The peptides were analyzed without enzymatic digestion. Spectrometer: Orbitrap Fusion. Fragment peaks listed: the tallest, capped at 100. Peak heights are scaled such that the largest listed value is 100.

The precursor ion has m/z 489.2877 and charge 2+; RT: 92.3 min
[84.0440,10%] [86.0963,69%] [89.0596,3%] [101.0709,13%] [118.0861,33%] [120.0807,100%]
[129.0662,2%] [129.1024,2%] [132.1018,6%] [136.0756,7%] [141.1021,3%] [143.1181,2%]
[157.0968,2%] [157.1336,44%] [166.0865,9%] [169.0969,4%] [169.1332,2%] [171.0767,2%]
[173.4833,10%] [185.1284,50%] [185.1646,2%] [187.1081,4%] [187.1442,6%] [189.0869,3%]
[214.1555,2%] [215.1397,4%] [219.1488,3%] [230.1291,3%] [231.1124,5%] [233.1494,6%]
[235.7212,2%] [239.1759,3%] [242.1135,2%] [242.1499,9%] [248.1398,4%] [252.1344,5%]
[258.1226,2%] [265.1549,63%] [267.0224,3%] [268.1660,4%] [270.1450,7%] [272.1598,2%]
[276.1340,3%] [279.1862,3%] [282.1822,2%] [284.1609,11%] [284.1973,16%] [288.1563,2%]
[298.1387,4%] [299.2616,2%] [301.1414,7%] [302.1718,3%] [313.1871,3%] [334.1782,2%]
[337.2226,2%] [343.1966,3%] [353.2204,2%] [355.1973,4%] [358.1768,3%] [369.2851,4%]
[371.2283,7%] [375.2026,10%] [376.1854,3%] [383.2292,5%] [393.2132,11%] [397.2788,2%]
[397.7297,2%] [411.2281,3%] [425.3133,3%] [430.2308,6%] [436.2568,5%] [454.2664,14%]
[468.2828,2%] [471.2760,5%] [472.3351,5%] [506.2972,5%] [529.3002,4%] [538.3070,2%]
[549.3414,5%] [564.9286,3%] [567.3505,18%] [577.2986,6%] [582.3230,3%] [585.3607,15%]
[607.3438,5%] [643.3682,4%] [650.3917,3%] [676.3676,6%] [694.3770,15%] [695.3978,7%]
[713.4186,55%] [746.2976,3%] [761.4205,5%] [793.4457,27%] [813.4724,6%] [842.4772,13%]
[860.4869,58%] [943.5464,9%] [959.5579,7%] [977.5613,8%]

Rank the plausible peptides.
1. ALVSTIQFV | 99%

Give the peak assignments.
imm Q-NH3 at 84.04, imm L/I at 86.10, imm Q at 101.07, y1+ at 118.09, imm F at 120.08, a2+ at 157.13, int. VS-H2O at 169.10, int. ST-H2O at 171.08, b2+ at 185.13, int. VS at 187.11, int. TI-CO at 187.14, int. ST at 189.09, int. IQ-CO at 214.16, int. TI at 215.14, int. IQ at 242.15, int. QF-CO at 248.14, y2+ at 265.15, int. VST-H2O at 270.15, int. QF at 276.13, int. STI-H2O at 284.16, b3+ at 284.20, int. VST at 288.16, int. STI at 302.17, int. TIQ at 343.20, b4-H2O+ at 353.22, b4+ at 371.23, y3-H2O+ at 375.20, y3-NH3+ at 376.19, y3+ at 393.21, int. STIQ at 430.23, b5-H2O+ at 454.27, y4+ at 506.30, b6-H2O+ at 567.35, b6+ at 585.36, y5+ at 607.34, y6-H2O+ at 676.37, y6+ at 694.38, b7+ at 713.42, y7+ at 793.45, b8-H2O+ at 842.48, b8+ at 860.49, prec+ at 977.56

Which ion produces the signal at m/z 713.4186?
Assignment for m/z 713.4186: b7+, i.e. the first 7 residues (ALVSTIQ), charge 1+.

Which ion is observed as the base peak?
m/z 120.0807 corresponds to imm F, i.e. the immonium ion of phenylalanine.

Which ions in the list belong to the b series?
b2, b3, b4, b6, b7 and b8.

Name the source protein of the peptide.
2-(3-amino-3-carboxypropyl)histidine synthase subunit 1 (DPH1, Q9BZG8), residues 174 to 182.